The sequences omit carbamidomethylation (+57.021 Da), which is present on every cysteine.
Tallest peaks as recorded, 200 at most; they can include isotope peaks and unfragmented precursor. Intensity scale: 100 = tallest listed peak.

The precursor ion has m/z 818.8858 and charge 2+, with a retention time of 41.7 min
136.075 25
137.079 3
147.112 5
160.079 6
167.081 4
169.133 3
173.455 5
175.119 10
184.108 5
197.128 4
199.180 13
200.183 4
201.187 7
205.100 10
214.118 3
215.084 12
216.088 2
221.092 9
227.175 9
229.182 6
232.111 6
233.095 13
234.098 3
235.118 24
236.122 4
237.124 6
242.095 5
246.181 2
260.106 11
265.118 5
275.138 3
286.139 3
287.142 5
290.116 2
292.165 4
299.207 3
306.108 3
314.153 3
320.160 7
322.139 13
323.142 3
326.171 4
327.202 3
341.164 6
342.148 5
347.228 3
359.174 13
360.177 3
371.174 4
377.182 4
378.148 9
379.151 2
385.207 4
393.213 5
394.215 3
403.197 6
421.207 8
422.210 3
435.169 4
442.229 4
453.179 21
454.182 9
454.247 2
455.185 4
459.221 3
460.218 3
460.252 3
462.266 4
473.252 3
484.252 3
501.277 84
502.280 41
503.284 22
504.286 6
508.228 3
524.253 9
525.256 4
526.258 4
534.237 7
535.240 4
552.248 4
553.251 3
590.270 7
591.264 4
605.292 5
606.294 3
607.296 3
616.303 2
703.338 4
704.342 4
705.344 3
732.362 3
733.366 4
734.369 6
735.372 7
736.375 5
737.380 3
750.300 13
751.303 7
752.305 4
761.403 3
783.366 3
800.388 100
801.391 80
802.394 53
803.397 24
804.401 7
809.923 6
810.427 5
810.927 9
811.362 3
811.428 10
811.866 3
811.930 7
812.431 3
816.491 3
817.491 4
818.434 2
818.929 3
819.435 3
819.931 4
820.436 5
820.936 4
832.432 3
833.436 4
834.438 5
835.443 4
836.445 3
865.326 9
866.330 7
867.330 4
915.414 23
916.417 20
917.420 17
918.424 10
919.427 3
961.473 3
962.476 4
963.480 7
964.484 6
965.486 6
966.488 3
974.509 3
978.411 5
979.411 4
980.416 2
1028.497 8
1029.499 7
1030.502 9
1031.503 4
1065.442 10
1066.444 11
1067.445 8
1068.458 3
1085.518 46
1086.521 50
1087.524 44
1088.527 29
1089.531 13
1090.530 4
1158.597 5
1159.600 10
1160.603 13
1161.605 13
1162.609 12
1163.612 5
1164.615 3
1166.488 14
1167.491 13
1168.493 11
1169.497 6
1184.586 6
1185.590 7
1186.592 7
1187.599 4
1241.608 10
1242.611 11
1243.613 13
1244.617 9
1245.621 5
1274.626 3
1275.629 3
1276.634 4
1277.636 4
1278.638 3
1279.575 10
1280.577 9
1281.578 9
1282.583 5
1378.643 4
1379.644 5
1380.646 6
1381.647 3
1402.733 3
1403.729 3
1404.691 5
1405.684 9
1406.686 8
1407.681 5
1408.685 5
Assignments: 136.075 (immonium Y); 137.079 (immonium Y iso1); 175.119 (y1); 205.100 (a2); 214.118 (int GVG); 215.084 (b2-H2O); 216.088 (b2-H2O iso1); 221.092 (int YG); 233.095 (b2); 234.098 (b2 iso1); 237.124 (int TY-CO); 265.118 (int TY); 286.139 (int GLD); 320.160 (int YGV); 322.139 (int TYG); 323.142 (int TYG iso1); 326.171 (int LDP); 327.202 (int GVGL); 377.182 (int YGVG); 378.148 (b3-H2O); 379.151 (b3-H2O iso1); 385.207 (int VGLD); 421.207 (int TYGV); 422.210 (int TYGV iso1); 435.169 (b4-H2O); 453.179 (b4); 454.182 (b4 iso1); 455.185 (b4 iso2); 484.252 (y4-NH3); 501.277 (y4); 502.280 (y4 iso1); 503.284 (y4 iso2); 504.286 (y4 iso3); 524.253 (a5); 525.256 (a5 iso1); 534.237 (b5-H2O); 535.240 (b5-H2O iso1); 552.248 (b5); 553.251 (b5 iso1); 591.264 (b6-H2O); 616.303 (y5); 703.338 (y6); 704.342 (b7-H2O); 705.344 (b7-H2O iso1); 783.366 (y7-NH3); 800.388 (y7); 801.391 (y7 iso1); 802.394 (y7 iso2); 803.397 (y7 iso3); 915.414 (y8); 916.417 (y8 iso1); 917.420 (y8 iso2); 918.424 (y8 iso3); 1028.497 (y9); 1029.499 (y9 iso1); 1030.502 (y9 iso2); 1031.503 (y9 iso3); 1085.518 (y10); 1086.521 (y10 iso1); 1087.524 (y10 iso2); 1088.527 (y10 iso3); 1184.586 (y11); 1185.590 (y11 iso1); 1186.592 (y11 iso2); 1187.599 (y11 iso3); 1241.608 (y12); 1242.611 (y12 iso1); 1243.613 (y12 iso2); 1244.617 (y12 iso3)
First choice: MTYGVGLDPSDPTQR
ID confidence: 99%
Calculated mass: 1635.7563 Da; Error: +0.5 ppm; Cleavages seen: 11 of 14; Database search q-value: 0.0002; Order taken from the database: M1-T2, P12-Q14
Probably mixed in: HPSEIVNVGDEITVK (2+), giving 147.112 (y1); 235.118 (b2); 246.181 (y2); 347.228 (y3); 761.403 (y7); 974.509 (y9); 1402.733 (y13)

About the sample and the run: Proteins were proteolysed with trypsin. Acquisition details: instrument Orbitrap Fusion, fragmentation HCD.